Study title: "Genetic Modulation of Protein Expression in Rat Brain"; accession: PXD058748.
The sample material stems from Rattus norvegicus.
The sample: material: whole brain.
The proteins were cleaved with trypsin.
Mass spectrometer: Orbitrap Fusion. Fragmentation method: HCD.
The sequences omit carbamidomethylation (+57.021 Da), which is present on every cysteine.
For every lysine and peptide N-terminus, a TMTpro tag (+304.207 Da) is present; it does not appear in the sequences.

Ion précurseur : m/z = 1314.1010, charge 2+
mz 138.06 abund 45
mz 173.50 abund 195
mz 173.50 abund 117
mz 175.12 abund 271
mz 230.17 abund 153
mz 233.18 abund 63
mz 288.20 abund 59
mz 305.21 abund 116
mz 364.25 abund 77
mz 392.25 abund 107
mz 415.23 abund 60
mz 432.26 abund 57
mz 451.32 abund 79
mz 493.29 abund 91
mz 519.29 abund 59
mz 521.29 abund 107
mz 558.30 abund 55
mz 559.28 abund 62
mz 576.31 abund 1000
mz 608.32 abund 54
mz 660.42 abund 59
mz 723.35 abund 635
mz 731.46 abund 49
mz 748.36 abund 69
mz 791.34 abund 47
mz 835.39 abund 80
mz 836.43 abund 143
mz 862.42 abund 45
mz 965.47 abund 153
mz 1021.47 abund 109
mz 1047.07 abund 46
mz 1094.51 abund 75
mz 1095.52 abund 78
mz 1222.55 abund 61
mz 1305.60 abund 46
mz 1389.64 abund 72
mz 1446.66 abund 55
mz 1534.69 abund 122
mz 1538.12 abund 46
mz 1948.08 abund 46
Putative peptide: SESDLEESGPAAEWSGDGSGSLR, probability 0.99
Mods: only the fixed ones | Chemical formula: C102[13C]7H168N28[15N]2O45 | Share of listed intensity explained: 76% | Bond coverage: 17 of 22 | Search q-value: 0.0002 | Species: Rattus norvegicus | Precursor neutral mass: 2626.187 Da | Order taken from the database: P10-E13, G16-D17, G20-S21
Fragment assignments:
- y1, 175.12
- y2, 288.20
- tag ion, 305.21
- a1, 364.25
- b1, 392.25
- y4-NH3, 415.23
- y4, 432.26
- a2, 493.29
- y5, 519.29
- b2, 521.29
- y6-H2O, 558.30
- y6-NH3, 559.28
- y6, 576.31
- b3, 608.32
- b4, 723.35
- y8, 748.36
- y9, 835.39
- b5, 836.43
- b6, 965.47
- y10, 1021.47
- b7, 1094.51
- b7 isotope, 1095.52
- precursor-NH3 2+, 1305.60
- y14, 1389.64
- y15, 1446.66